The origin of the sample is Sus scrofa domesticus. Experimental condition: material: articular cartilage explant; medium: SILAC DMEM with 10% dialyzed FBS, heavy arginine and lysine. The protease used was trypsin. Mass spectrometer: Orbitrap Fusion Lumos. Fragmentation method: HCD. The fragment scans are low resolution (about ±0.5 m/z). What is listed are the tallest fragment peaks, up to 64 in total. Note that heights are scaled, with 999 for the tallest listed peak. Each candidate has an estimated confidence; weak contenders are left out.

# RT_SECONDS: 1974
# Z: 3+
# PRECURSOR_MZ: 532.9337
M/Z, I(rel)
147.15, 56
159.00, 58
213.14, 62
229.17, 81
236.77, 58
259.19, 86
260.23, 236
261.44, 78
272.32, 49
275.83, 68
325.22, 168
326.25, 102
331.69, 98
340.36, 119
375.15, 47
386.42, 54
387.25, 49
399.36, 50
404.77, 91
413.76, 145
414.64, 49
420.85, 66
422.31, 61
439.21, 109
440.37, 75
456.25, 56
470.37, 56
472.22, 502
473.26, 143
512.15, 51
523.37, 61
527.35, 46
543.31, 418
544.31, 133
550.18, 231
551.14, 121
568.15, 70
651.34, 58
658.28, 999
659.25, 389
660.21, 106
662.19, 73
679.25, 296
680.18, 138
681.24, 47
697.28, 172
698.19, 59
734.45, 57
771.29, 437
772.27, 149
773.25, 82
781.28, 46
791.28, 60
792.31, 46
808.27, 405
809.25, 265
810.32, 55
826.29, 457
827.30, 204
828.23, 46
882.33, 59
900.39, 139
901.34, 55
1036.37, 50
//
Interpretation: EGRPQEEIDAPDLK
How sure: 0.99
Modifications: none
Theoretical neutral mass: 1595.7791 Da
Intensity explained: 72%
Bonds covered: 10 of 13
Precursor neutral mass: 1595.779 Da
Residues the ladder does not order: G2-Q5
Peak identities:
- 658.28: y6
- 472.22: y4
- 826.29: b7
- 771.29: y7
- 543.31: y5
- 808.27: b7-H2O
- 659.25: y6 iso1
- 679.25: b6-H2O
- 809.25: b7-H2O iso1
- 260.23: y2
- 550.18: b5-H2O
- 827.30: b7 iso1
- 697.28: b6
- 772.27: y7 iso1
- 413.76: b7²⁺
- 473.26: y4 iso1
- 900.39: y8
- 680.18: b6-H2O iso1
- 544.31: y5 iso1
- 404.77: b7-H2O²⁺
- 568.15: b5
- 698.19: b6 iso1
- 236.77: y4²⁺
- 159.00: a2
- 734.45: y13²⁺
- 470.37: b8²⁺
- 147.15: y1
- 901.34: y8 iso1
- 375.15: y3